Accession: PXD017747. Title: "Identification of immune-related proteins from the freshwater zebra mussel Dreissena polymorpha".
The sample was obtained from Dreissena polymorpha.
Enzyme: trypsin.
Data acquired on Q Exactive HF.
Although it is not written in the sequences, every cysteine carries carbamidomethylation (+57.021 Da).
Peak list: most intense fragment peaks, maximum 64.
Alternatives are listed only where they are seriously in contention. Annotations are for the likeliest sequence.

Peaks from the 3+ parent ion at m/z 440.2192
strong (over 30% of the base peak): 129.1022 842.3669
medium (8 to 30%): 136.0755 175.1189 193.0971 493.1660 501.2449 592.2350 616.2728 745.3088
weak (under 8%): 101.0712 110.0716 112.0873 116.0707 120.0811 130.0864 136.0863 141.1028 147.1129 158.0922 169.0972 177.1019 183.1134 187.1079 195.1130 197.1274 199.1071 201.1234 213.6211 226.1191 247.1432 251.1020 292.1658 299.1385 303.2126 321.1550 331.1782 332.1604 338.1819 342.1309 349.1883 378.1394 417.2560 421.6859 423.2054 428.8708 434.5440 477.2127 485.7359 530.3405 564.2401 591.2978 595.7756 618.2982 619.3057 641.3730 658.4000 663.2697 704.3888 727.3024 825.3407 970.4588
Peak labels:
175.1189  y(1)
338.1819  y(2)
501.2449  y(3)
616.2728  y(4)
745.3088  y(5)
842.3669  y(6)
421.6859  y(6)++
970.4588  y(7)
485.7359  y(7)++
595.7756  y(9)++
349.1883  b(3)
158.0922  y(1)-NH3
321.1550  y(2)-NH3
727.3024  y(5)-H2O
825.3407  y(6)-NH3
169.0972  b(2)-NH3
331.1782  b(3)-H2O
332.1604  b(3)-NH3
434.5440  precursor-NH3+++
292.1658  internal YK
342.1309  internal PED
112.0873  imm R-NH3
136.0755  imm Y
Suggested sequence: KGYKPEDYYR
P(correct): 0.99
Mods: none
Chemical formula: C61H87N15O18
Monoisotopic mass: 1317.6354 Da
Mass error: +0.3 ppm
Precursor neutral mass: 1317.636 Da